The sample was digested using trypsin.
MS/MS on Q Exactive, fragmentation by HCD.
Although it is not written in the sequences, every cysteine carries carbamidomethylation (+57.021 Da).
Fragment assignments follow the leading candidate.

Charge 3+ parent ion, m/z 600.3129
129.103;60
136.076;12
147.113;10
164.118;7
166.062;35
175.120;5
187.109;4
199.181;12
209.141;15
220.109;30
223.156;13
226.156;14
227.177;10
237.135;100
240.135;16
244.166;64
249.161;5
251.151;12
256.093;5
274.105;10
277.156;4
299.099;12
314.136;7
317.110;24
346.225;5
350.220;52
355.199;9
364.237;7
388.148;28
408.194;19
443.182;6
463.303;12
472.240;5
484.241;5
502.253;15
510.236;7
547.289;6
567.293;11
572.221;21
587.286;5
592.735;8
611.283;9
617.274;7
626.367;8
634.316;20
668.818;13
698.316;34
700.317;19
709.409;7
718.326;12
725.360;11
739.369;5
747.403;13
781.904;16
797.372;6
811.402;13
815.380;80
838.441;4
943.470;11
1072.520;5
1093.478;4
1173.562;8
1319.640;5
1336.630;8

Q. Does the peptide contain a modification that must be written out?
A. No, none.

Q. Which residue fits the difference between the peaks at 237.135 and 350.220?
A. It works out to 113.085, which fits leucine or isoleucine (L/I) (residue mass 113.084).

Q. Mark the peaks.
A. [(147.113, "y1"), (244.166, "y2"), (187.109, "y3++"), (502.253, "y4"), (617.274, "y5"), (718.326, "y6"), (815.380, "y7"), (408.194, "y7++"), (943.470, "y8"), (472.240, "y8++"), (1072.520, "y9"), (1173.562, "y10"), (587.286, "y10++"), (1336.630, "y11"), (668.818, "y11++"), (725.360, "y12++"), (781.904, "y13++"), (567.293, "y14+++"), (237.135, "b2"), (350.220, "b3"), (463.303, "b4"), (626.367, "b5"), (129.103, "y1-H2O"), (226.156, "y2-H2O"), (355.199, "y3-H2O"), (484.241, "y4-H2O"), (700.317, "y6-H2O"), (797.372, "y7-H2O"), (709.409, "b6-H2O"), (838.441, "b7-H2O"), (209.141, "a2"), (199.181, "int(II-CO)"), (223.156, "int(HI-CO)"), (227.177, "int(II)"), (249.161, "int(IY-CO)"), (251.151, "int(HI)"), (277.156, "int(IY)"), (314.136, "int(PTD)"), (364.237, "int(HII)"), (443.182, "int(PTDE)"), (572.221, "int(PTDEE)"), (136.076, "immonium Y")]

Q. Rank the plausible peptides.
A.
#1 VHIIYTEKPTDEEPK | 99%